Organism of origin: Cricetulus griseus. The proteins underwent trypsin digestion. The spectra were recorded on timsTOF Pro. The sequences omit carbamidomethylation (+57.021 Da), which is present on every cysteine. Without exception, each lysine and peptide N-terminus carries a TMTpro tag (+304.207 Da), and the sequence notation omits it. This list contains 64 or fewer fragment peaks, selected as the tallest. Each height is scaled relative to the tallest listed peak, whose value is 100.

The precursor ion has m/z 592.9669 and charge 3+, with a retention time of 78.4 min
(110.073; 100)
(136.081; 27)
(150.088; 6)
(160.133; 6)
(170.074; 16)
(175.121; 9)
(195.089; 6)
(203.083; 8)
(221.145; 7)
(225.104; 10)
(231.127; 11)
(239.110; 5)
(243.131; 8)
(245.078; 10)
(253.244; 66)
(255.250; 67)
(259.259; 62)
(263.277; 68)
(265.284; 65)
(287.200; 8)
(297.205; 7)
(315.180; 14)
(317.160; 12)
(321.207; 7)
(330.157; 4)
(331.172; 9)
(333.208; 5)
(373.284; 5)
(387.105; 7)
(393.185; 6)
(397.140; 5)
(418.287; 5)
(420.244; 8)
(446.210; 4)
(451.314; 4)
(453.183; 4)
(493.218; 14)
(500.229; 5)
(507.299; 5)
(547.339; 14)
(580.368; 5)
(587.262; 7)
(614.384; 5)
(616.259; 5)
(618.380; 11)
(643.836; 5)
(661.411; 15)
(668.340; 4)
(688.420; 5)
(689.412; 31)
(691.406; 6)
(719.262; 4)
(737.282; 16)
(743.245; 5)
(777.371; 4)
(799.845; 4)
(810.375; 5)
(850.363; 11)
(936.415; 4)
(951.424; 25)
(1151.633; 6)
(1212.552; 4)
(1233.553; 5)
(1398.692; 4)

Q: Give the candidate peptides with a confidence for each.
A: LEAAHTLEDCASR, 0.99

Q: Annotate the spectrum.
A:
175.121	y1
493.218	y4
737.282	y6
850.363	y7
951.424	y8
547.339	b2
618.380	b3
689.412	b4
315.180	y3-18
1212.552	y11-18
1151.633	b8-18
110.073	immonium H

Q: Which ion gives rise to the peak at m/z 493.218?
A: What appears at m/z 493.218 is y4, namely the last 4 residues (CASR), charge 1+.